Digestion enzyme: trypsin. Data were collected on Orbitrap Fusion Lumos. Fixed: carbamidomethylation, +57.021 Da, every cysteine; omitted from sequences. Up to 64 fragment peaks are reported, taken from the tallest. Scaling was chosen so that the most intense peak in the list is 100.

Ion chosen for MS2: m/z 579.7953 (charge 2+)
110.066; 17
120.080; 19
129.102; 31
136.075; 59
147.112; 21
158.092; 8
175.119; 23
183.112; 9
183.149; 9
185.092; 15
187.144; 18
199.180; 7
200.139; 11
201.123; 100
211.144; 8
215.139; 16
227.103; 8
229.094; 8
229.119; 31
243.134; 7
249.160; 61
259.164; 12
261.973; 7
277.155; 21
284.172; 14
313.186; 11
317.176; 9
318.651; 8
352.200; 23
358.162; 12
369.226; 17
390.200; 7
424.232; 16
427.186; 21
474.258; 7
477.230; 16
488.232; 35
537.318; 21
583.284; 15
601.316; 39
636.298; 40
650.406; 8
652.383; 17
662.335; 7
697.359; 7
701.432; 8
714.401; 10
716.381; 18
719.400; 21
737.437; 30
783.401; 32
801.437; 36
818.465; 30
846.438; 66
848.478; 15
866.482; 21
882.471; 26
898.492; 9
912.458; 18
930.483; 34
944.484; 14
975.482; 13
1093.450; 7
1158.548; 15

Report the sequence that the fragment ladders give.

Neutral precursor mass: 1157.576 Da, from m/z 579.7953 at charge 2+.

y ladder from the C-terminus, baseline water + proton = 19.018:
y1 147.112: +128.094 = K
y2 284.172: +137.060 = H
y4 488.232: +204.060 = a gap that may be G + M(+15.99) (this step gives no order)
y5 601.316: +113.084 = L/I
y6 714.401: +113.085 = L/I
y7 801.437: +87.036 = S
y8 930.483: +129.046 = E
End of the y ladder to MH+: 228.10 = a gap that may be D + L/I, or E + V, or M + P, or N + N (this step gives no order)

The b series is read from the N-terminus and starts from a proton (1.007):
b2 229.119: +228.112 = a gap that may be D + L/I, or E + V, or M + P (this step gives no order)
b3 358.162: +129.043 = E

These singly charged ions give only part of the sequence: [gap 228.112]ESLL[gap 204.060]HK. L stands for leucine or isoleucine, which have the same mass.

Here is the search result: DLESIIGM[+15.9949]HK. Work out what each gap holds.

228.112 Da is DL, whose residues add up to 228.111.
204.060 Da is GM[+15.9949], whose residues add up to 204.057.
Its calculated mass is 1157.575 Da, and the precursor gives 1157.576.

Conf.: very strong
Interpreted peaks: 129.10: y1-H2O, 147.11: y1, 201.12: a2, 229.12: b2, 284.17: y2, 358.16: b3, 424.23: y4-CH4SO, 427.19: b4-H2O, 488.23: y4, 537.32: y5-CH4SO, 601.32: y5, 650.41: y6-CH4SO, 697.36: y6-NH3, 714.40: y6, 737.44: y7-CH4SO, 801.44: y7, 866.48: y8-CH4SO, 912.46: y8-H2O, 930.48: y8